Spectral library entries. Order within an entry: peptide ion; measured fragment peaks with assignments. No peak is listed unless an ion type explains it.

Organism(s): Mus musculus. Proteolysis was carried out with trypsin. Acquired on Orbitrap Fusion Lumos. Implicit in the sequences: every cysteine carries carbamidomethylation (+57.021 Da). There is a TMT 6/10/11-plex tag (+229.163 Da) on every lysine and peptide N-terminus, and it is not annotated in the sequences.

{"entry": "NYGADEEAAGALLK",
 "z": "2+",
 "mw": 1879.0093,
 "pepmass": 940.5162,
 "Mz": [136.0759, 230.1705, 244.0922, 316.2189, 344.2136, 376.2760, 479.2820, 489.3604, 507.2752, 547.2741, 564.2975, 602.4451, 607.3399, 635.3356, 730.5033, 750.3617, 801.5387, 872.5802, 879.4053, 980.4510, 1008.4474, 1079.4844, 1150.5210, 1207.5430, 1250.5928, 1278.5763],
 "abundance": [16, 100, 5, 12, 40, 37, 16, 26, 9, 4, 14, 7, 7, 13, 9, 33, 7, 8, 9, 7, 17, 13, 12, 11, 5, 4],
 "assignment": ["Imm-Y", "whole tag", "int GAD", "a1", "b1", "y1", "a2", "y2", "b2", "b3-NH3", "b3", "y3", "a4", "b4", "y5", "b5", "y6", "y7", "b6", "a7", "b7", "b8", "b9", "b10", "a11", "b11"]}
Assignment confidence: very strong, 99%